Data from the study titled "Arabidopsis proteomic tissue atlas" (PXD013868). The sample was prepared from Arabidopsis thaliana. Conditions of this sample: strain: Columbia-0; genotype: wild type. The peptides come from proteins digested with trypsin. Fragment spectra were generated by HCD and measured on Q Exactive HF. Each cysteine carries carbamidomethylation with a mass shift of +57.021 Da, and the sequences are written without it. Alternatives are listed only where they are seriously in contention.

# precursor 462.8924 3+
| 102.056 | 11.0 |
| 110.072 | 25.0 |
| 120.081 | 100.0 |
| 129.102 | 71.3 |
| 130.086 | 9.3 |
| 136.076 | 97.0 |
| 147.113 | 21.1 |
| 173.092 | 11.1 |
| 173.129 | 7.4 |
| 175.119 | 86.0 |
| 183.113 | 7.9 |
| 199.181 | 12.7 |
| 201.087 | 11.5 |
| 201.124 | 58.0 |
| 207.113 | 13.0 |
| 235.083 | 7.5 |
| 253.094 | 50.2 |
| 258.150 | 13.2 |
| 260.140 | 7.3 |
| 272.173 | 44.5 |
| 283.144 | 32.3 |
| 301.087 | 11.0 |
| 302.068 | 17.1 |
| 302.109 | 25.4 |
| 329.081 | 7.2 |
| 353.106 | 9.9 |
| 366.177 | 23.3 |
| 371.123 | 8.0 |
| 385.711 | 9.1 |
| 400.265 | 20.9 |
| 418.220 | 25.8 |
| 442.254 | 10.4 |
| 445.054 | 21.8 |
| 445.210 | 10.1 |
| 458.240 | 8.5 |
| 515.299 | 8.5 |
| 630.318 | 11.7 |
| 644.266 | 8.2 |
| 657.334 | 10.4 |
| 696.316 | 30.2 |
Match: DHLYDLDDKPR
Confidence: secure, 99%
Next best: none in contention
PTMs: none; Elemental formula: C60H91N17O21; Monoisotopic mass: 1385.6575 Da; Precursor error: -1.6 ppm; Intensity explained: 41%; Cleavages seen: 8 of 10; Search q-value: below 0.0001; Measured neutral mass: 1385.655 Da
Matched peaks:
| 102.056 | 11.0 | [unassigned]
| 110.072 | 25.0 | [Imm-H]
| 120.081 | 100.0 | [unassigned]
| 129.102 | 71.3 | [unassigned]
| 130.086 | 9.3 | [unassigned]
| 136.076 | 97.0 | [Imm-Y]
| 147.113 | 21.1 | [unassigned]
| 173.092 | 11.1 | [unassigned]
| 173.129 | 7.4 | [unassigned]
| 175.119 | 86.0 | [y1]
| 183.113 | 7.9 | [unassigned]
| 199.181 | 12.7 | [unassigned]
| 201.087 | 11.5 | [unassigned]
| 201.124 | 58.0 | [unassigned]
| 207.113 | 13.0 | [unassigned]
| 235.083 | 7.5 | [b2-H2O]
| 253.094 | 50.2 | [b2]
| 258.150 | 13.2 | [y4 2+]
| 260.140 | 7.3 | [unassigned]
| 272.173 | 44.5 | [y2]
| 283.144 | 32.3 | [unassigned]
| 301.087 | 11.0 | [unassigned]
| 302.068 | 17.1 | [unassigned]
| 302.109 | 25.4 | [unassigned]
| 329.081 | 7.2 | [unassigned]
| 353.106 | 9.9 | [unassigned]
| 366.177 | 23.3 | [b3]
| 371.123 | 8.0 | [unassigned]
| 385.711 | 9.1 | [unassigned]
| 400.265 | 20.9 | [y3]
| 418.220 | 25.8 | [unassigned]
| 442.254 | 10.4 | [unassigned]
| 445.054 | 21.8 | [unassigned]
| 445.210 | 10.1 | [unassigned]
| 458.240 | 8.5 | [unassigned]
| 515.299 | 8.5 | [y4]
| 630.318 | 11.7 | [y5]
| 644.266 | 8.2 | [b5]
| 657.334 | 10.4 | [unassigned]
| 696.316 | 30.2 | [unassigned]